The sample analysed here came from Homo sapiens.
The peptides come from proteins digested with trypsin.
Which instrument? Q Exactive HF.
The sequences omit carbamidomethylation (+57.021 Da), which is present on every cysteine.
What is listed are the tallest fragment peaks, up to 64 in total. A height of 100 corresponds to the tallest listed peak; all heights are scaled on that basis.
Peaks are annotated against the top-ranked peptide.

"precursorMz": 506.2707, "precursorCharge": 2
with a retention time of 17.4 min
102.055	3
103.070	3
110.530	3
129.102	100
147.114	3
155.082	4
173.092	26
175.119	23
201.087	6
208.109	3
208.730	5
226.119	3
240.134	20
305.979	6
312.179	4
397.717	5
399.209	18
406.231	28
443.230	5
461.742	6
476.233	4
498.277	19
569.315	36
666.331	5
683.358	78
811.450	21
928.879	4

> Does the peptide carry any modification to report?
The answer is no.

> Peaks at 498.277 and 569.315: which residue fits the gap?
Gap of 71.038 observed, consistent with residue mass 71.037 for alanine (A).

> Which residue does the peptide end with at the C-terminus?
Residue: arginine (R).

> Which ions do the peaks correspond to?
y1 +R (175.119) | y2 +H (312.179) | y3 +S (399.209) | y4 +V (498.277) | y5 +A (569.315) | y6 +N (683.358) | y7 +K (811.450) | y7++ (406.231) | b2 +AE (201.087) | b4 +KN (443.230) | y6-NH3 (666.331) | y7-NH3++ (397.717) | y8-H2O++ (461.742) | a2 (173.092) | imm(E) (102.055)

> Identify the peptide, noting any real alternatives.
AEKNAVSHR 99%

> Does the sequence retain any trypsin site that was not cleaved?
Yes: after K3 (1 in all).

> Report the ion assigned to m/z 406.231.
At m/z 406.231: y7++, corresponding to the last 7 residues (KNAVSHR), charge 2+.